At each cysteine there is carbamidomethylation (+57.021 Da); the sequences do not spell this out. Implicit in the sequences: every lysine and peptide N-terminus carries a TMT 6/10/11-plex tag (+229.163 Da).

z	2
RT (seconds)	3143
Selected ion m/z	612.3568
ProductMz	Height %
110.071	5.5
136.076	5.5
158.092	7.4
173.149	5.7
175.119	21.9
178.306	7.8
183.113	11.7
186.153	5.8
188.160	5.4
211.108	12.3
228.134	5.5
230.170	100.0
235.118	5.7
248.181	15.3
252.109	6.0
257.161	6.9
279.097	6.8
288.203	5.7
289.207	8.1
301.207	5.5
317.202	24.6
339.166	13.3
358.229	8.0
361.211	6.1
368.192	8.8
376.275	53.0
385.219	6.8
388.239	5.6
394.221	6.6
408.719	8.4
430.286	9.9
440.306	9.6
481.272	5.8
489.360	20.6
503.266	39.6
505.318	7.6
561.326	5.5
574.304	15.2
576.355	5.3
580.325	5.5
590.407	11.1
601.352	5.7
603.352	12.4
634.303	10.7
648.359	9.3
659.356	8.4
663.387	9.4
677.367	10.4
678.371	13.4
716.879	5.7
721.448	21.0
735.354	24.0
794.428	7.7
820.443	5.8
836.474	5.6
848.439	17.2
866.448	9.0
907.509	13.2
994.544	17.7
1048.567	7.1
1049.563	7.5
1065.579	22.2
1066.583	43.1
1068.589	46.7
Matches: {"SLMSAEK": "high"}
Mods: only the fixed ones | Calculated mass: 1222.6997 Da | Error: -0.5 ppm | Intensity explained: 33% | Cleavages seen: 6 of 6 | Protein's organism: Mus musculus | Observed mass: 1222.699 Da | Residues whose order the peaks leave open: none
Fragment assignments: 230.170: whole tag, 289.207: a1, 317.202: b1, 376.275: y1, 430.286: b2, 505.318: y2, 561.326: b3, 576.355: y3, 603.352: p-H2O^2, 648.359: b4, 663.387: y4, 794.428: y5, 820.443: a6, 848.439: b6, 907.509: y6

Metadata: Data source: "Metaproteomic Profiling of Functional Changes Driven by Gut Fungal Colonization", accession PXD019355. The origin of the sample is Mus musculus. Experimental condition: material: jejunal tissue. Proteolytic enzyme: trypsin. Instrument: Orbitrap Fusion Lumos; fragmentation: HCD.